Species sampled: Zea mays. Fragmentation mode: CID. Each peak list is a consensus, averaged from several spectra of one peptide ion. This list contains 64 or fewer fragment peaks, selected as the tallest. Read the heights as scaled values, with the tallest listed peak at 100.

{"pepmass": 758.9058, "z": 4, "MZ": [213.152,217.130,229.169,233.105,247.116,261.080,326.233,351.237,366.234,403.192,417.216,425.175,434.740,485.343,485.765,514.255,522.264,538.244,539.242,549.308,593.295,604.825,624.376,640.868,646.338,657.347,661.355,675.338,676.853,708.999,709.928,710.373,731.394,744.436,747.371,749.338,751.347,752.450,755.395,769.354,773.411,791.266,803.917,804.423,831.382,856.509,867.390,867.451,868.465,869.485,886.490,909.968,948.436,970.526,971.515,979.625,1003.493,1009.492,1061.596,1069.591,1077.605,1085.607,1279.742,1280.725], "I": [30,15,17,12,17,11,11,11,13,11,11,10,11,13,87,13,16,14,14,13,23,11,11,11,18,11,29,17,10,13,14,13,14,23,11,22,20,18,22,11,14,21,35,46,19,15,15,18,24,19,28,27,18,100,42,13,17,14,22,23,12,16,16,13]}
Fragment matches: 213.152 (b2), 326.233 (b3), 485.765 (y8^2), 538.244 (int PDDPL), 661.355 (int PEIAHL), 744.436 (y6), 755.395 (y13^2), 773.411 (b7), 803.917 (y14^2), 804.423 (y14^2 isotope), 868.465 (b8-18), 886.490 (b8), 970.526 (y8), 971.515 (y8 isotope), 1069.591 (y9), 1279.742 (y11), 1280.725 (y11 isotope)
Putative IDs: {"VLLSIC[+57.0215]SLLTDPNPDDPLVPEIAHLYK": "90%"}
Modifications: carbamidomethylation on C6 | Molecular formula: C138H222N32O42S | Calculated mass: 3031.5940 Da | Bonds covered: 10 of 26